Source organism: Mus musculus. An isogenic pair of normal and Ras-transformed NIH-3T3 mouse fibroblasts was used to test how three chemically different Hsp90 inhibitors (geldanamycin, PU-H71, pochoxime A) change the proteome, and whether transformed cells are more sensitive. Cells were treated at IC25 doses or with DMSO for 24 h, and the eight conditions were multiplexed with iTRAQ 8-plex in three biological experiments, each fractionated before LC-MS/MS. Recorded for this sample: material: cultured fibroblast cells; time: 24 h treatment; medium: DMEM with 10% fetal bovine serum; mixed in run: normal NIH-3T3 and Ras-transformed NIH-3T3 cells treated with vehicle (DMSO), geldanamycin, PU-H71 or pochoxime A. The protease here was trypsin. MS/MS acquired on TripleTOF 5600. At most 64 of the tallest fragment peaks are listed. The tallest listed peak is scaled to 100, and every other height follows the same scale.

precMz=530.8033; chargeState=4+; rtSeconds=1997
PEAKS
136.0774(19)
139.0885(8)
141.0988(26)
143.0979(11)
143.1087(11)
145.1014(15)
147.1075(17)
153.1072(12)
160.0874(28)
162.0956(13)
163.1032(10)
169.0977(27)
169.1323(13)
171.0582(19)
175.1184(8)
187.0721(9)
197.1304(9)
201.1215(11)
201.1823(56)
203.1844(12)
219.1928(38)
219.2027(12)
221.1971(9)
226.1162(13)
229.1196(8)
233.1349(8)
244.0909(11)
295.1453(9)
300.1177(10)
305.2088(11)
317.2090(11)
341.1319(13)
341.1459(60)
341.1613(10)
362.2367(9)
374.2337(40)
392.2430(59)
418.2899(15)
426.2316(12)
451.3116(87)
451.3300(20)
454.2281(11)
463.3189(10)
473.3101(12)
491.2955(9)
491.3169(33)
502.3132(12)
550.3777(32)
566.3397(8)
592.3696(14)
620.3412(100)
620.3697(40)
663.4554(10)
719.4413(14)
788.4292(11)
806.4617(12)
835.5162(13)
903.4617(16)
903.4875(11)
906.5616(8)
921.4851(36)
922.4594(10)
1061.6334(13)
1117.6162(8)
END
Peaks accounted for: y1+ = 451.31, internal-PAGD = 341.15, b1+ = 392.24, b6+ = 921.49, b2+ = 491.32, y2+ = 550.38, b6-H2O+ = 903.46, a3+ = 592.37, y5+ = 835.52, b5+ = 806.46, y7++ = 502.31, b2-H2O+ = 473.31, internal-PAGDL = 454.23, internal-SDP = 300.12, a2+ = 463.32, y6+ = 906.56, b8+ = 1117.62
Shortlist:
1. (itraq8)-SVEVSDPVPAGDLVK(itraq8), probability 0.99
Formula: C80[13C]14H158N22[15N]2O30; Calculated monoisotopic mass: 2119.1986 Da; Error: -6.8 ppm; Bond coverage: 9 of 14; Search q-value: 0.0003; Source protein: Protein-glutamine gamma-glutamyltransferase 2 (Tgm2, P21981); Position in protein: 634-648; Precursor neutral mass: 2119.184 Da